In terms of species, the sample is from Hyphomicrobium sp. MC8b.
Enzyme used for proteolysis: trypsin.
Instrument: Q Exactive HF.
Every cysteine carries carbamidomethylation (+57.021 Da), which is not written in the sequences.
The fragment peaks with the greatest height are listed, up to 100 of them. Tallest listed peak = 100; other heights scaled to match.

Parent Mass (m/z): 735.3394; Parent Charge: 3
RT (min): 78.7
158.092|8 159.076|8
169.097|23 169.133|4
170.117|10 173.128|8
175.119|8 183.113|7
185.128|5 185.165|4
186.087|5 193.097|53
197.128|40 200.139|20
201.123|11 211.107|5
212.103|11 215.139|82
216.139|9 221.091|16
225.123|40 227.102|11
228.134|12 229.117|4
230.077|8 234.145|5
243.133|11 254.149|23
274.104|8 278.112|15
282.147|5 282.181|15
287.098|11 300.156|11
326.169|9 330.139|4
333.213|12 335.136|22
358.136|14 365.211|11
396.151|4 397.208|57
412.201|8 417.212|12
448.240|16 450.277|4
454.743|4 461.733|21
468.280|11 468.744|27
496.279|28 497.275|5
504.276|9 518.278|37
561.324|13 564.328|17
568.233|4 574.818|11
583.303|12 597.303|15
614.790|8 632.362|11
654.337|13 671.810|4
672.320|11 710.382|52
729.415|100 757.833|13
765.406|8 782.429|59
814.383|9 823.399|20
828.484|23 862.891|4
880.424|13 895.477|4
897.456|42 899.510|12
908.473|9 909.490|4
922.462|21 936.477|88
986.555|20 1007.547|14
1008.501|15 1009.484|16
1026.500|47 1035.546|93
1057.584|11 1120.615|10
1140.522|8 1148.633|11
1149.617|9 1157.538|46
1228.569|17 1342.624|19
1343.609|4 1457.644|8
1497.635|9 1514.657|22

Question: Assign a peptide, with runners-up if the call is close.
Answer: ELGYNLGDNAMEDAFNRFK
Confidence: very high
Lower-ranked matches: -

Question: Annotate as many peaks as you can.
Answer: 450.277: y_3, 564.328: y_4, 782.429: y_6, 897.456: y_7, 1026.500: y_8, 1157.538: y_9, 1228.569: y_10, 614.790: y_10++, 1342.624: y_11, 671.810: y_11++, 1457.644: y_12, 1514.657: y_13, 757.833: y_13++, 814.383: y_14++, 243.133: b_2, 300.156: b_3, 765.406: y_6-NH3, 880.424: y_7-NH3, 1008.501: y_8-H2O, 1009.484: y_8-NH3, 1140.522: y_9-NH3, 1497.635: y_13-NH3, 862.891: y_15-NH3++, 225.123: b_2-H2O, 282.147: b_3-H2O, 215.139: a_2, 287.098: internal GDN, 335.136: internal GYN, 358.136: internal GDNA

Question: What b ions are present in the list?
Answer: b2 and b3.

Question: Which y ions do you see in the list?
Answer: y3, y4, y6, y7, y8, y9, y10, y11, y12, y13 and y14.